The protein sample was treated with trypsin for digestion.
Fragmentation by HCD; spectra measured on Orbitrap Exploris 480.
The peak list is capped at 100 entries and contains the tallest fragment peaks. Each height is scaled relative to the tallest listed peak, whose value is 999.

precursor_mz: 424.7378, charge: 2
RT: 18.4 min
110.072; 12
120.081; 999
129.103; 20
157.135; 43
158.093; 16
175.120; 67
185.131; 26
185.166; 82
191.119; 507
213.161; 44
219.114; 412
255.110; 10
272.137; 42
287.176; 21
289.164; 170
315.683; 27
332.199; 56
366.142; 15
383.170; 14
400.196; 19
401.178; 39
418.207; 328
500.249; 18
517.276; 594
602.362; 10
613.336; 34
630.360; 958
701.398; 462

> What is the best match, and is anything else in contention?
  FALVENR, secure, 99%

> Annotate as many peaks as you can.
120.081 imm. F; 157.135 AL-CO internal; 158.093 y1-NH3; 175.120 y1; 185.131 AL internal; 185.166 LV-CO internal; 191.119 a2; 213.161 LV internal; 219.114 b2; 272.137 y2-NH3; 289.164 y2; 315.683 y5^2+; 332.199 b3; 400.196 y3-H2O; 401.178 y3-NH3; 418.207 y3; 500.249 y4-NH3; 517.276 y4; 613.336 y5-NH3; 630.360 y5; 701.398 y6

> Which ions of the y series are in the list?
y1, y2, y3, y4, y5 and y6.

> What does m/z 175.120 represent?
m/z 175.120 is assigned as y1, that is, the last residue (R), charge 1+.